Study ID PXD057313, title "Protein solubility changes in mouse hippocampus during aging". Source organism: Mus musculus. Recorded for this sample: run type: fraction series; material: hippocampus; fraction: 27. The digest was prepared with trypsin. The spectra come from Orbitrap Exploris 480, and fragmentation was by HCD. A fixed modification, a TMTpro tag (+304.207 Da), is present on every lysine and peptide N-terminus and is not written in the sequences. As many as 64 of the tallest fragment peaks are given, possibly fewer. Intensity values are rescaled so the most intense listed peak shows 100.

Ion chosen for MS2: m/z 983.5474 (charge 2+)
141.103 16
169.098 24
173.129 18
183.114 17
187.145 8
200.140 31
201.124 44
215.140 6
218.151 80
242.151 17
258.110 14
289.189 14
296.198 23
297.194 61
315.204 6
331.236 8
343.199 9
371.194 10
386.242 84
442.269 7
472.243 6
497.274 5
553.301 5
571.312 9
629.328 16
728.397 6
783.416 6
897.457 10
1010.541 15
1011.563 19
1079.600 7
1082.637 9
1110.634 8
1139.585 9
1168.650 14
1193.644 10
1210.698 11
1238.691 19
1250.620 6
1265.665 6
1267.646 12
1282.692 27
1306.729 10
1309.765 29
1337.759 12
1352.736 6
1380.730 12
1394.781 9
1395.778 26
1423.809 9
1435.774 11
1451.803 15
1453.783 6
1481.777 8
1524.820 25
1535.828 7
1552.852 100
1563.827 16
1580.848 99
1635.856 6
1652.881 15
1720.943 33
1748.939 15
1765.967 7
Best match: HELDRM[Oxidation]AKADR
P(correct): 0.90
Runners-up: none close
PTMs: oxidation on M6 | Chemical formula: C70[13C]14H142N22[15N]4O25S | Calculated mass: 1965.0711 Da | Precursor mass error: +4.6 ppm | Intensity explained: 8% | Bonds covered: 4 of 10 | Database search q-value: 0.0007 | From protein: Disheveled-associated activator of morphogenesis 1 (Daam1, Q8BPM0) | Position in protein: 748-758 | Organism: Mus musculus
Interpreted peaks: 1011.563 -> y6, 1282.692 -> y8, 1395.778 -> y9, 1524.820 -> y10, 1265.665 -> y8-NH3